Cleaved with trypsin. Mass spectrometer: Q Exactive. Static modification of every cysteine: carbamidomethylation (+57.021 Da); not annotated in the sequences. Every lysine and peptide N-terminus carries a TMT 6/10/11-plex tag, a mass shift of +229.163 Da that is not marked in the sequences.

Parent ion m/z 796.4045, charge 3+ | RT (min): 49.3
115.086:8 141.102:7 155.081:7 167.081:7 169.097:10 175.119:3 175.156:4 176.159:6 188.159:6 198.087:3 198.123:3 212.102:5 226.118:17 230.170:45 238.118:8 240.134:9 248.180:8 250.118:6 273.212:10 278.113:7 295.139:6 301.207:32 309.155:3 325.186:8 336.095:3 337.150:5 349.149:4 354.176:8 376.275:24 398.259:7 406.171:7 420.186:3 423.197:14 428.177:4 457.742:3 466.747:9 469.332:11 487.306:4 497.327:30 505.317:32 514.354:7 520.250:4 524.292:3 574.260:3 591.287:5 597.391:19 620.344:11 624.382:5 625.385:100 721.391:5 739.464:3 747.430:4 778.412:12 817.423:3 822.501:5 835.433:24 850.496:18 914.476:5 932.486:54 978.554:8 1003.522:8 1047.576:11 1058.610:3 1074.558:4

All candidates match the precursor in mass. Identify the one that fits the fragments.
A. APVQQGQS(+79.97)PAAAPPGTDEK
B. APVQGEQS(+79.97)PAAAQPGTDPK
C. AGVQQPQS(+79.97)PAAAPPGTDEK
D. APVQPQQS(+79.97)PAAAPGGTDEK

Option D: APVQPQQS(+79.97)PAAAPGGTDEK.

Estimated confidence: 99%
Assignments: 141.10: int PA-CO, 155.08: int PG, 169.10: int PA, 198.12: int QP-CO, 212.10: int PGG, 226.12: int QP, 230.17: whole tag, 240.13: int PAA, 273.21: a1+, 301.21: b1+, 325.19: int PVQ, 336.10: int S(+79.97)PA, 354.18: int QPQ, 376.28: y1+, 398.26: b2+, 428.18: int PGGTD, 457.74: y7-H2O++, 466.75: y7++, 469.33: a3+, 487.31: y2-H2O+, 497.33: b3+, 505.32: y2+, 597.39: a4+, 620.34: y3+, 625.39: b4+, 721.39: y4+, 778.41: y5+, 817.42: y6-H2O+, 822.50: a6+, 835.43: y6+, 850.50: b6+, 914.48: y7-H2O+, 932.49: y7+, 978.55: b7+, 1003.52: y8+, 1047.58: b8-H3PO4+, 1074.56: y9+